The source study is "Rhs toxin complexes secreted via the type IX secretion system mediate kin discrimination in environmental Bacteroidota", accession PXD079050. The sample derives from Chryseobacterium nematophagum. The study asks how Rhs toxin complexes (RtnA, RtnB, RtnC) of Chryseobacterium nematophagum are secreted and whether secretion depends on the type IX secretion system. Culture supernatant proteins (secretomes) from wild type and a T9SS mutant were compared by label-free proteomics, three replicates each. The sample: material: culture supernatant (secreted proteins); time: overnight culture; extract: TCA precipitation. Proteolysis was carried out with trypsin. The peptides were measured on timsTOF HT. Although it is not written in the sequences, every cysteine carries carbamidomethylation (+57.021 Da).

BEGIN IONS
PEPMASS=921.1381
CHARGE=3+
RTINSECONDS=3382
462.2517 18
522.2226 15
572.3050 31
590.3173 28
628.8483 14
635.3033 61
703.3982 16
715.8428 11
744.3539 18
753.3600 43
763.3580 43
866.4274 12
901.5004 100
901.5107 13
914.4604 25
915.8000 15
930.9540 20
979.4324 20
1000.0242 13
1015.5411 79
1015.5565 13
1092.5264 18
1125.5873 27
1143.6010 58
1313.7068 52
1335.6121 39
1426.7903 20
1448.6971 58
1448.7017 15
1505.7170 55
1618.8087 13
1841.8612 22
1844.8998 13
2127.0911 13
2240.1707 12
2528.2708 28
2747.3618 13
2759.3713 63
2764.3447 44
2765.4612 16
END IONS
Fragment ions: y4 (462.2517); y5 (590.3173); y6 (703.3982); y8 (901.5004); y9 (1015.5411); y10 (1143.6010); y10²⁺ (572.3050); y11²⁺ (628.8483); y12 (1313.7068); y13 (1426.7903); y18²⁺ (1000.0242); y19 (2127.0911); y20 (2240.1707); b5 (522.2226); b6 (635.3033); b7 (763.3580); b9 (979.4324); b10 (1092.5264); b12 (1335.6121); b13 (1448.6971); b14 (1505.7170); b15 (1618.8087); b23 (2528.2708); y10-H2O (1125.5873)
Interpretation: TEYGAIQSELENLGIQNPTIQEVSK
Conf.: 99%
Modified residues: none; Theoretical neutral mass: 2760.3818 Da; Error: +3.9 ppm; Share of listed intensity explained: 70%; Bond coverage: 15 of 24; Protein: UDP-N-acetylenolpyruvoylglucosamine reductase (murB, A0A3M7TJ60); Taxon: Chryseobacterium nematophagum; Residues the ladder does not order: T1-A5, S8-E9, E11-N12, P18-T19, E22-V23, S24-K25